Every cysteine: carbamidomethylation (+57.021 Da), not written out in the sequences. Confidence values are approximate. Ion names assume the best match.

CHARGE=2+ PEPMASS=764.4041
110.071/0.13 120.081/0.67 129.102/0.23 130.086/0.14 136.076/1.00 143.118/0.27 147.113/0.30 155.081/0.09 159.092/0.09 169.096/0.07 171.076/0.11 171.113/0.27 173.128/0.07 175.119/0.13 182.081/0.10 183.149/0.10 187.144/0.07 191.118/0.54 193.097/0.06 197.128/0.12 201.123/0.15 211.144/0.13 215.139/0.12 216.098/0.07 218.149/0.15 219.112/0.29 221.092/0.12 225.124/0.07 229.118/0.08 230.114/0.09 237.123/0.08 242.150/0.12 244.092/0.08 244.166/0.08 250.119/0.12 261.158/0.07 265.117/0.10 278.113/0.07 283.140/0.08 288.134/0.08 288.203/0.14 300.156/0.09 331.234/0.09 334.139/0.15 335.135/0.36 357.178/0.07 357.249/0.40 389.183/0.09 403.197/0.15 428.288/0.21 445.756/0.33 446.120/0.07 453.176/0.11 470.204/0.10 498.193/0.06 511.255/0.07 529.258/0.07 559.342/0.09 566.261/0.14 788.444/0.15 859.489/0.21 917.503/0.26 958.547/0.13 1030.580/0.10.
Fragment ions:
147.113  y1
218.149  y2
331.234  y3
559.342  y5
788.444  y7
859.489  y8
958.547  y9
219.112  b2
129.102  y1-H2O
130.086  y1-NH3
201.123  y2-NH3
288.134  b3-H2O
389.183  b4-H2O
191.118  a2
300.156  internal DIA
357.178  internal QLD
120.081  immonium F
136.076  immonium Y
Assignment: AFSTYVATQLDIAK (near certain, 99%)
Mods: none | Explained intensity: 43% | Bond coverage: 8 of 13 | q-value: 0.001 | Order not shown by the fragments: A1-F2, S3-Y5, T8-Q9, L10-D11

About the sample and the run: Digestion was done with trypsin. Recorded with HCD fragmentation (instrument: Q Exactive).